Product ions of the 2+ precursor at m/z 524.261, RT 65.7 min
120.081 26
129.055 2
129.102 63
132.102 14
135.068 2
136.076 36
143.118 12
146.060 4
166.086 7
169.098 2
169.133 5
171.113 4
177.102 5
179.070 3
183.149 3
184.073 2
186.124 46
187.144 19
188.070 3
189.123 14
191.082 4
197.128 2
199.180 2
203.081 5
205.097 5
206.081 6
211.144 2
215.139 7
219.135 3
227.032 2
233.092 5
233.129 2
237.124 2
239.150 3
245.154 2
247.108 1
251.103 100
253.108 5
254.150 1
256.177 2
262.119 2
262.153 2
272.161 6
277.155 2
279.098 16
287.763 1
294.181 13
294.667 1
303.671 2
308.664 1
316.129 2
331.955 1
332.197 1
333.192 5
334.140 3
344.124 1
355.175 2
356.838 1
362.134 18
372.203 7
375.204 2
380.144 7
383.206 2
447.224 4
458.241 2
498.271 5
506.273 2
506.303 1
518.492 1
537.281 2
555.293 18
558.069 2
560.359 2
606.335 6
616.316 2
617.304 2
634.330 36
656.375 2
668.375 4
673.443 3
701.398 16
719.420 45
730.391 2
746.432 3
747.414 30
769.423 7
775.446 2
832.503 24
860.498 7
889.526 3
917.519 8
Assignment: DYTIGFGKF (confident)
Mods: none; Chemical formula: C51H70N10O14; Calculated monoisotopic mass: 1046.5073 Da; Share of listed intensity explained: 35%; Bonds covered: 6 of 8; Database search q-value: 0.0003; Taxon: Homo sapiens; Observed mass: 1046.507 Da
Assignments:
mz,ion
251.103,a2
136.076,immonium Y
120.081,immonium F
555.293,y5
362.134,b3-H2O
279.098,b2
294.181,y2
380.144,b3
166.086,y1
769.423,y7
272.161,int TIG
333.192,y3-H2O
498.271,y4
668.375,y6
375.204,int IGFG
277.155,y2-NH3
262.119,int GFG
254.150,int TIG-H2O

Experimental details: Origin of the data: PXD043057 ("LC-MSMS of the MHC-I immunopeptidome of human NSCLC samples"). The analysed material came from Homo sapiens. Experimental condition: material: lung tumor tissue; clinical group: non-small cell lung carcinoma; extract: MHC class I immunoprecipitation (W6/32), eluted peptides. Keep in mind that nobody digested this sample with a protease before measuring it. Instrument for these spectra: orbitrap.